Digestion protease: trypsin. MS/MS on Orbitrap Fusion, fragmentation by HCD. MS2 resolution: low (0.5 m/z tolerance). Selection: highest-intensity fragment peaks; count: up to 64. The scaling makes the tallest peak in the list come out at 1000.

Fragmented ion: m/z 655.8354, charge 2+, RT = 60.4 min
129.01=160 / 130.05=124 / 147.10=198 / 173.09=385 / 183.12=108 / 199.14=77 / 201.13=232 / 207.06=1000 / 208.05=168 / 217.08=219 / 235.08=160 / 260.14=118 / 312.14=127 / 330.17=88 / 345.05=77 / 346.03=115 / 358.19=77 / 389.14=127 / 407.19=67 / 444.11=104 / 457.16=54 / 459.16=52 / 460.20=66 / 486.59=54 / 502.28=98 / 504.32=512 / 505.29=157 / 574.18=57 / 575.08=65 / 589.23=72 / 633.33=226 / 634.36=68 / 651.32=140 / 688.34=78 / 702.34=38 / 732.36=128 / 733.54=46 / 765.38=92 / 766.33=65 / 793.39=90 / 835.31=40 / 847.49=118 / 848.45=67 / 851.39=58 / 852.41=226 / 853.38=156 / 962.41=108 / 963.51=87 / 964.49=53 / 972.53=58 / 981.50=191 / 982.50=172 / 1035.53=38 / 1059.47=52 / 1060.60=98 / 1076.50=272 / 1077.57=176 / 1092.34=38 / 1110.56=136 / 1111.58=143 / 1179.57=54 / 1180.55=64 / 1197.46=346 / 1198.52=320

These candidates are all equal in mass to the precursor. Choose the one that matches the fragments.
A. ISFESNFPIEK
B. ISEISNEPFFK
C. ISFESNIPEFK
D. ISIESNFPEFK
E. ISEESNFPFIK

Choice E, ISEESNFPFIK. Count of matched b and y ions: 9 for A, 6 for B, 6 for C, 4 for D and 13 for E.

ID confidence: almost certain, 99%
Peak labels: 129.01 -> y1-H2O | 147.10 -> y1 | 173.09 -> a2 | 183.12 -> b2-H2O | 201.13 -> b2 | 260.14 -> y2 | 312.14 -> b3-H2O | 330.17 -> b3 | 407.19 -> y3 | 459.16 -> b4 | 504.32 -> y4 | 505.29 -> y4 13C | 633.33 -> y5-H2O | 651.32 -> y5 | 765.38 -> y6 | 852.41 -> y7 | 853.38 -> y7 13C | 981.50 -> y8 | 1110.56 -> y9 | 1179.57 -> y10-H2O | 1180.55 -> y10-NH3 | 1197.46 -> y10 | 1198.52 -> y10 13C